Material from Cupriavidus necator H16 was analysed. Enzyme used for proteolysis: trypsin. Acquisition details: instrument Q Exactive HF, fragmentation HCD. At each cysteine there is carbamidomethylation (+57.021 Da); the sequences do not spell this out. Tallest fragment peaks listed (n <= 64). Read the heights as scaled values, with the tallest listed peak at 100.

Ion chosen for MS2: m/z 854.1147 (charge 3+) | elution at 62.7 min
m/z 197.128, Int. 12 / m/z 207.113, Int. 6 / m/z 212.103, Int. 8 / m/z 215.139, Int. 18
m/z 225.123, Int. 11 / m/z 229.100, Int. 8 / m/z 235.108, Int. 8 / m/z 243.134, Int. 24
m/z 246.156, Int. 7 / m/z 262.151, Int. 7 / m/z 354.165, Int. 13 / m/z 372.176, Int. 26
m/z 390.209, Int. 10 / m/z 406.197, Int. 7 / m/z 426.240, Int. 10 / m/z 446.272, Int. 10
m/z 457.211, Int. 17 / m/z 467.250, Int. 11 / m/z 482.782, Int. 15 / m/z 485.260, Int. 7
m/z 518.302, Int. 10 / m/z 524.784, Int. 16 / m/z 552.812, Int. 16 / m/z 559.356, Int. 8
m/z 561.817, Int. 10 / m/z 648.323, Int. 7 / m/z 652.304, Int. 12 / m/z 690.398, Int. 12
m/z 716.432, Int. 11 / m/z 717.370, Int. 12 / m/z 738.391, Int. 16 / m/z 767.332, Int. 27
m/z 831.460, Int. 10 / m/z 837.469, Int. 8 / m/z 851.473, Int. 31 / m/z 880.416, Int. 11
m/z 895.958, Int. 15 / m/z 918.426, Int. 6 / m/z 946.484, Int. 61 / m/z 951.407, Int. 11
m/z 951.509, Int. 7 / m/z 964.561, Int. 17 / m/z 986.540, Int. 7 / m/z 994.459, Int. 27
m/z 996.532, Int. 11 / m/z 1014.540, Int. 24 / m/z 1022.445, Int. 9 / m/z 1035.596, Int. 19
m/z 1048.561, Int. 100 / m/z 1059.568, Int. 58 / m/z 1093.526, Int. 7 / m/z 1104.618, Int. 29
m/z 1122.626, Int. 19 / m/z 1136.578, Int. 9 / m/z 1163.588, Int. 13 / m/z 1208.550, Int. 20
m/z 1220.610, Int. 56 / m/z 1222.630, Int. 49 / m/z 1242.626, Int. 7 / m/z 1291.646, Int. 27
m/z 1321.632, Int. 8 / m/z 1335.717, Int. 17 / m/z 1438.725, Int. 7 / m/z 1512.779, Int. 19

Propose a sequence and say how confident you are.
VARPQADLLASFAGDPNFMLSLAR, very strong

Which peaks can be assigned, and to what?
y9 1048.561, y11 1220.610, y23-NH3++ 1222.630, b8 851.473, b11-H2O 1104.618, y12 1291.646, b10 1035.596, b11 1122.626, b15 1512.779, b9 964.561, b11-H2O++ 552.812, y9++ 524.784, b7 738.391, b9++ 482.782, y10 1163.588, y6 690.398, y8-H2O++ 467.250, b10++ 518.302, b8++ 426.240, y4 446.272, b11++ 561.817, y7 837.469, y5 559.356, int(PN) 212.103, int(SF) 235.108, y13 1438.725, y2 246.156, y8 951.509, int(SF-CO) 207.113

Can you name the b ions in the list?
b7, b8, b9, b10, b11 and b15.

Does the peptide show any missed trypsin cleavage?
Zero missed sites.